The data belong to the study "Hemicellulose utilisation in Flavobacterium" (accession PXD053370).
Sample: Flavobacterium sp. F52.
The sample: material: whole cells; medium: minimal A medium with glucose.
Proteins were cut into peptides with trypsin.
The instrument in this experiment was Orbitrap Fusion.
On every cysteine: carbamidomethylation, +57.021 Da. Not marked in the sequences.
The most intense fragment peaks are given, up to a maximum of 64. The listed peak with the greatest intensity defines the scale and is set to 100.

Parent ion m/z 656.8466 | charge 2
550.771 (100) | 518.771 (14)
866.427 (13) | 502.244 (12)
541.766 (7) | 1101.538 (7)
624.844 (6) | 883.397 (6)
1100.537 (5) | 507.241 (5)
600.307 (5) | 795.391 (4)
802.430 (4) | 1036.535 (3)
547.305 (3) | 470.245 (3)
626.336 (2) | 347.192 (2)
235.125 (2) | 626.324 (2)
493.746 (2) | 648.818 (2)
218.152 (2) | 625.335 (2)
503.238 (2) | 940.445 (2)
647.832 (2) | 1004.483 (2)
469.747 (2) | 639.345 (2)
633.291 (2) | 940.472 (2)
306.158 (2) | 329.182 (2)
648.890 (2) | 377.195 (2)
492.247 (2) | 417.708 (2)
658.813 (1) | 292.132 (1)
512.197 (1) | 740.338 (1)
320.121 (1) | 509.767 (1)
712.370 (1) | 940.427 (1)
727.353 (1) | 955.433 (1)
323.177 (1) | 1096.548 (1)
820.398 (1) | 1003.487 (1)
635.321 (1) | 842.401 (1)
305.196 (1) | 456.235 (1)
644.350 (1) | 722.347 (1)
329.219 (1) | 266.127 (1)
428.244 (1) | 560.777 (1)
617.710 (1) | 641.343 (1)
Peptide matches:
* IVPHATM[+15.9949]SIEAK (confidence 65%)
* LVPHATM[+15.9949]SIEAK (confidence 30%)
Mass alone cannot separate the I and L versions.
Marked peaks for the leading candidate: y10++ (550.77), y10-CH4SO++ (518.77), y8 (866.43), y9++ (502.24), y10-H2O++ (541.77), y10 isotope (1101.54), y10 (1100.54), y11++ (600.31), y7 (795.39), y8-CH4SO (802.43), y10-CH4SO (1036.54), y5 (547.31), y9-CH4SO++ (470.25), y3 (347.19), y2 (218.15), PHA internal (306.16), y3-H2O (329.18), y9 (1003.49)